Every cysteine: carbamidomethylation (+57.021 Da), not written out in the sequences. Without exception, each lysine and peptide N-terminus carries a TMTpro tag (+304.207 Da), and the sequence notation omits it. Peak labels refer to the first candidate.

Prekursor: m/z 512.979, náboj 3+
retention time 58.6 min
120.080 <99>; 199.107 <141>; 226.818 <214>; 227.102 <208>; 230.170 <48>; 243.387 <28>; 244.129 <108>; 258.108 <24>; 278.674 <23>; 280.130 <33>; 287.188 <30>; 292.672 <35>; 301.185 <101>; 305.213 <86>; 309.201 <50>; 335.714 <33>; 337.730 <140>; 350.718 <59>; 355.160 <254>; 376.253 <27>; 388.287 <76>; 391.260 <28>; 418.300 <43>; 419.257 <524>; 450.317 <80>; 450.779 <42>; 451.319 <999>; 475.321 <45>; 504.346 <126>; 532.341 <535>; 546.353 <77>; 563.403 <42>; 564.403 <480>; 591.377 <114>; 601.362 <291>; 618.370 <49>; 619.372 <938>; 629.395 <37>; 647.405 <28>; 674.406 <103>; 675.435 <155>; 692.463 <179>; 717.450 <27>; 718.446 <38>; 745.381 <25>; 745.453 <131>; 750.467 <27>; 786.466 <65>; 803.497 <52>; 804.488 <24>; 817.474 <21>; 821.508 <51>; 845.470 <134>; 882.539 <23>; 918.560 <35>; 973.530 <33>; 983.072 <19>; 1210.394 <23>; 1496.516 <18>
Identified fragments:
internal-PE-CO 199.107
internal-PE 227.102
internal-EQ 258.108
cleaved tag 305.213
internal-PEQ 355.160
a1 391.260
b1 419.257
y5-H2O²⁺ 450.779
y1 451.319
a2 504.346
b2 532.341
y2 564.403
a3 591.377
b3-H2O 601.362
b3 619.372
y3-NH3 675.435
y3 692.463
y4-H2O 803.497
a5 817.474
y4 821.508
b5 845.470
y5 918.560
b6 973.530
ID: NLSPEQLK [almost certain]
Elemental formula: C56[13C]14H119N13[15N]4O20
Theoretical neutral mass: 1535.9168 Da
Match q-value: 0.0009
Source protein: Riboflavin biosynthesis protein RibD (ribD, Q6MHJ9)
Residues: 74-81
Order taken from the database: none
Looks chimeric with: AVATAAGELK [z=3] - b2 475.321, b3 546.353, b4 647.405, b5 718.446, y4 750.467

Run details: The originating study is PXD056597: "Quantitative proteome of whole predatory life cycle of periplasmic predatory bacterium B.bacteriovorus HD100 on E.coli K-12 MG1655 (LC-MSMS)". Origin (species): Bdellovibrio bacteriovorus HD100. Sample conditions: strain: HD100 and K-12 MG1655; material: cell pellet; genotype: wild type; medium: Ca/HEPES buffer. Protein cleavage by trypsin. Acquisition was done on Orbitrap Fusion Lumos.